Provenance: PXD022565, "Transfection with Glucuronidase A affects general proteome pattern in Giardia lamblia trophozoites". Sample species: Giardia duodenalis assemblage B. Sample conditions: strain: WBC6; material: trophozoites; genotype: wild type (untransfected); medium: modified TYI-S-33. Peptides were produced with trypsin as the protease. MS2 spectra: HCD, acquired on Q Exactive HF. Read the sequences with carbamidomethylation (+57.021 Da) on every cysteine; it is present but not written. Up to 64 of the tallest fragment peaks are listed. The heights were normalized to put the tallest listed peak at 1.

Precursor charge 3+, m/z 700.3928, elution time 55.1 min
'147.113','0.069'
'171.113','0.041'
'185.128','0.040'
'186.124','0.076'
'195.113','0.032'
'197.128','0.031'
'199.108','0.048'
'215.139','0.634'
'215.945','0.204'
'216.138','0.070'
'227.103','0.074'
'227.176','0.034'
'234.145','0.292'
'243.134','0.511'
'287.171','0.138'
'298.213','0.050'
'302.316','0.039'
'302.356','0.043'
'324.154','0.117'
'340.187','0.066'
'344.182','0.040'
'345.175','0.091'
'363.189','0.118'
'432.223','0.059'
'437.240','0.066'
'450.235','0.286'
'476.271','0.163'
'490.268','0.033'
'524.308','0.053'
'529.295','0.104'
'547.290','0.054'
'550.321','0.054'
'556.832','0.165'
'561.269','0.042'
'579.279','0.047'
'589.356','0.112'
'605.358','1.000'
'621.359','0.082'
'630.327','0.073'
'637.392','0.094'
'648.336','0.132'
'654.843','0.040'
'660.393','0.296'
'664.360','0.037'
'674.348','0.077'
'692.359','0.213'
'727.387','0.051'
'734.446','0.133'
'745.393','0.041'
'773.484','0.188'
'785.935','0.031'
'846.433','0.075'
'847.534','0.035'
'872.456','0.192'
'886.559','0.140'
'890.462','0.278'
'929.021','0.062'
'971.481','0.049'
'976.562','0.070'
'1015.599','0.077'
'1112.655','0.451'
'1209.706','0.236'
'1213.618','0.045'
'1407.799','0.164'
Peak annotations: y1 = 147.113 | int. PT-CO = 171.113 | int. LA = 185.128 | int. GK = 186.124 | int. PP = 195.113 | int. PT = 199.108 | a2 = 215.139 | y2-H2O = 216.138 | int. PE = 227.103 | int. LL = 227.176 | y2 = 234.145 | b2 = 243.134 | int. TGK = 287.171 | int. LLA = 298.213 | int. PPE = 324.154 | int. PEL = 340.187 | b3 = 344.182 | y3-H2O = 345.175 | y3 = 363.189 | int. PPEL = 437.240 | int. TGKY = 450.235 | y4 = 476.271 | int. KYPT = 490.268 | int. PELLA = 524.308 | b5 = 529.295 | int. PPELL = 550.321 | y10++ = 556.832 | y5 = 589.356 | y11++ = 605.358 | int. PPELLA = 621.359 | int. PELLAI = 637.392 | b12-H2O++ = 654.843 | y6 = 660.393 | b6-H2O = 674.348 | b6 = 692.359 | y7 = 773.484 | y14++ = 785.935 | b8-H2O = 872.456 | y8 = 886.559 | b8 = 890.462 | y17++ = 929.021 | y9 = 1015.599 | y10 = 1112.655 | y11 = 1209.706 | b11 = 1213.618 | y13 = 1407.799
Peptide matches:
  LETGKYPTPPELLAIIESK, probability 0.99
Chemical formula: C97H159N21O30; Precursor error: +0.2 ppm; Bond coverage: 15 of 18; From protein: Rdx family protein (QR46_1537, A0A132NXR3); Protein positions: 137-155; Organism: Giardia duodenalis; Precursor neutral mass: 2098.157 Da